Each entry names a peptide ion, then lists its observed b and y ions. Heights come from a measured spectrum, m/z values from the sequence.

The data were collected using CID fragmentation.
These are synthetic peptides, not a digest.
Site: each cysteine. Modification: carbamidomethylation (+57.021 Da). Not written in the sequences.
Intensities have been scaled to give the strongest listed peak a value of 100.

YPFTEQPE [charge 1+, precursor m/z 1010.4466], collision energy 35
373.172 1 y3
408.192 3 b3
509.239 4 b4
603.262 11 y5
638.282 10 b5
750.330 2 y6
766.341 100 b6
847.383 4 y7
863.393 2 b7

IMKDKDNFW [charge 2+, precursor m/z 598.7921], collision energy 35
205.097 19 y1
244.631 3 b4^2+
245.132 15 b2
352.166 14 y2
366.191 2 b6^2+
373.227 4 b3
412.682 2 y6^2+
423.213 2 b7^2+
466.208 11 y3
476.730 100 y7^2+
488.254 29 b4
496.747 72 b8^2+
542.250 72 y8^2+
581.235 28 y4
616.349 9 b5
709.330 13 y5
731.376 28 b6
824.357 47 y6
845.419 11 b7
952.452 76 y7
992.487 36 b8
1083.493 8 y8

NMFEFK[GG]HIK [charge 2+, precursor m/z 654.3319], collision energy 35
246.091 14 b2
260.197 11 y2
393.159 33 b3
393.735 4 y5^2+
397.256 25 y3
458.256 7 y6^2+
522.202 17 b4
524.737 6 b7^2+
531.790 100 y7^2+
581.279 7 b8^2+
597.310 64 y8^2+
639.394 25 y4
669.270 3 b5
786.462 52 y5
911.408 10 b6
915.505 62 y6
1048.467 16 b7
1062.573 62 y7
1161.551 31 b8

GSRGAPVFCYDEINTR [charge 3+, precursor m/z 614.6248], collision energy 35
175.119 1 y1
276.167 9 y2
313.174 4 b7^2+
374.185 3 y6^2+
386.709 28 b8^2+
390.210 51 y3
429.220 13 b5
455.717 30 y7^2+
466.724 71 b9^2+
503.294 55 y4
526.273 3 b6
535.732 37 y8^2+
548.256 58 b10^2+
605.769 24 b11^2+
625.342 43 b7
632.336 27 y5
670.290 75 b12^2+
707.327 13 y11^2+
726.832 100 b13^2+
747.363 79 y6
771.356 3 y13^2+
772.410 35 b8
783.854 29 b14^2+
834.378 14 b15^2+
892.923 11 y15^2+
910.427 75 y7
932.441 19 b9
1070.457 15 y8
1095.504 3 b10
1210.531 1 b11
1217.526 2 y9

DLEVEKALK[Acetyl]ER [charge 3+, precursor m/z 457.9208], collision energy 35
229.118 14 b2
304.162 2 y2
358.161 9 b3
393.206 3 b7^2+
393.745 1 y6^2+
449.748 15 b8^2+
474.267 6 y3
507.801 29 y8^2+
572.322 100 y9^2+
586.272 2 b5
587.351 2 y4
658.388 2 y5
785.404 2 b7

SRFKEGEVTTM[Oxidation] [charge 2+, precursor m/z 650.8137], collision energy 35
244.140 8 b2
267.101 37 y2
368.149 23 y3
391.209 6 b3
417.709 6 b7^2+
467.217 25 y4
517.767 26 b9^2+
519.304 54 b4
529.247 1 y9^2+
568.291 36 b10^2+
596.260 7 y5
607.298 2 y10^2+
705.368 6 b6
782.324 6 y7
834.410 52 b7
910.419 3 y8
933.479 100 b8
1034.526 29 b9
1057.487 9 y9
1135.574 14 b10

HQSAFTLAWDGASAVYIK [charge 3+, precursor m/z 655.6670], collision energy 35
212.601 2 b4^2+
260.197 13 y2
261.668 5 y4^2+
266.125 2 b2
286.135 2 b5^2+
297.186 1 y5^2+
336.659 4 b6^2+
340.703 3 y6^2+
353.157 4 b3
376.221 2 y7^2+
393.201 17 b7^2+
404.732 2 y8^2+
423.260 79 y3
424.194 25 b4
428.719 43 b8^2+
462.245 6 y9^2+
521.759 40 b9^2+
522.329 72 y4
555.285 47 y10^2+
571.262 21 b5
579.272 34 b10^2+
590.803 20 y11^2+
593.366 64 y5
607.783 18 b11^2+
643.302 67 b12^2+
647.346 71 y12^2+
672.310 19 b6
680.398 44 y6
686.818 21 b13^2+
697.869 4 y13^2+
722.336 29 b14^2+
751.435 17 y7
771.870 100 b15^2+
785.394 33 b7
806.922 7 y15^2+
808.456 82 y8
850.438 5 y16^2+
853.402 33 b16^2+
856.431 72 b8
909.944 97 b17^2+
914.467 7 y17^2+
923.483 51 y9
1042.510 5 b9
1109.563 20 y10
1180.600 4 y11

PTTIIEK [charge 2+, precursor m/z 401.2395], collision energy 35
147.113 10 y1
199.108 23 b2
276.155 7 y2
300.155 6 b3
389.239 15 y3
413.239 7 b4
502.324 13 y4
526.324 6 b5
603.371 100 y5
655.366 7 b6
704.419 60 y6

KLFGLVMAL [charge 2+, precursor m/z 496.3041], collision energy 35
203.139 46 y2
242.186 11 b2
334.180 45 y3
389.255 8 b3
395.238 9 b7^2+
430.757 77 b8^2+
433.248 69 y4
446.276 7 b4
546.332 2 y5
559.360 100 b5
603.353 9 y6
658.429 52 b6
750.422 15 y7
789.469 54 b7
860.506 77 b8

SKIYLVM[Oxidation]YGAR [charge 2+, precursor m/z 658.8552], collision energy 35
216.134 15 b2
246.156 2 y2
303.178 5 y3
329.218 24 b3
466.241 13 y4
492.282 18 b4
494.750 2 y8^2+
551.292 3 y9^2+
605.366 25 b5
613.276 24 y5
615.339 5 y10^2+
704.434 17 b6
712.345 46 y6
825.429 43 y7
851.470 7 b7
988.492 100 y8
1014.533 6 b8
1071.554 4 b9
1101.576 63 y9
1142.591 4 b10